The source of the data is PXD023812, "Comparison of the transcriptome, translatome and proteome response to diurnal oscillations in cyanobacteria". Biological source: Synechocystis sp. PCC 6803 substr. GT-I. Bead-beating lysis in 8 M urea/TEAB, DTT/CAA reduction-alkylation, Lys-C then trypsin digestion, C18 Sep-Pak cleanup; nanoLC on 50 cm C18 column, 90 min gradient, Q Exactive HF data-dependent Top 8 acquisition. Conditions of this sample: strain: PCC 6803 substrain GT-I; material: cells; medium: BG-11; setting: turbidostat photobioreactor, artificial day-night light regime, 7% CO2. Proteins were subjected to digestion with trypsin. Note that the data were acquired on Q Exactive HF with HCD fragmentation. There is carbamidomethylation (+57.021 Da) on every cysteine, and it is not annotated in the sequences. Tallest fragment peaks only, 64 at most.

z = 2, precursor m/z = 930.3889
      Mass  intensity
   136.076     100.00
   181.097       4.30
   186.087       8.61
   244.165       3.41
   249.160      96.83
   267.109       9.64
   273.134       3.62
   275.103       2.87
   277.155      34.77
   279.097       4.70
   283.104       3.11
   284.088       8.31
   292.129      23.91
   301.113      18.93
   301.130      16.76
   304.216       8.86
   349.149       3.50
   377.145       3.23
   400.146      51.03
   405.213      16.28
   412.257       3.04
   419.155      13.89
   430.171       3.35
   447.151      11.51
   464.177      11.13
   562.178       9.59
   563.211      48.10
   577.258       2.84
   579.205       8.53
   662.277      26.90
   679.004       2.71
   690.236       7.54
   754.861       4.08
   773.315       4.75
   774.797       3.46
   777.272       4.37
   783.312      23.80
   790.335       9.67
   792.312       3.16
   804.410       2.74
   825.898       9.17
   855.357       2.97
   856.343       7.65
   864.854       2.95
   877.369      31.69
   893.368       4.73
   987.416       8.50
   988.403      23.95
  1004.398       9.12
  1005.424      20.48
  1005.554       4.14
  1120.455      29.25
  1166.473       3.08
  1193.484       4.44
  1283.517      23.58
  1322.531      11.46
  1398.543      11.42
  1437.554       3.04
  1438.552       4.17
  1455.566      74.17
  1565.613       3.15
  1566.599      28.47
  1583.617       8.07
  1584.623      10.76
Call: LYQGDYDQSQVYHED
Estimated confidence: 0.99
PTMs: none; Elemental formula: C81H110N20O31; Precursor error: -0.7 ppm; Bond coverage: 11 of 14; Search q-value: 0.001; Protein's organism: Synechocystis sp.; Peptide ends: one end was not made by the enzyme; Residues whose order the peaks leave open: L1-Y2, H13-D15
Explained peaks: 136.076 (immonium Y); 186.087 (int(QG)); 249.160 (a2); 267.109 (int(HE)); 273.134 (int(YH-28)); 277.155 (b2); 279.097 (int(DY)); 292.129 (int(YQ)); 301.113 (int(QGD)); 301.130 (int(YH)); 349.149 (int(YQG)); 400.146 (y3); 405.213 (b3); 430.171 (int(YHE)); 464.177 (int(YQGD)); 563.211 (y4); 577.258 (b5); 662.277 (y5); 773.315 (y6-17); 783.312 (y13-18^2); 790.335 (y6); 792.312 (y13^2); 855.357 (b7); 877.369 (y7); 987.416 (y8-18); 988.403 (y8-17); 1005.424 (y8); 1120.455 (y9); 1283.517 (y10); 1398.543 (y11); 1437.554 (y12-18); 1438.552 (y12-18+i); 1455.566 (y12); 1565.613 (y13-18); 1566.599 (y13-17); 1583.617 (y13); 1584.623 (y13+i)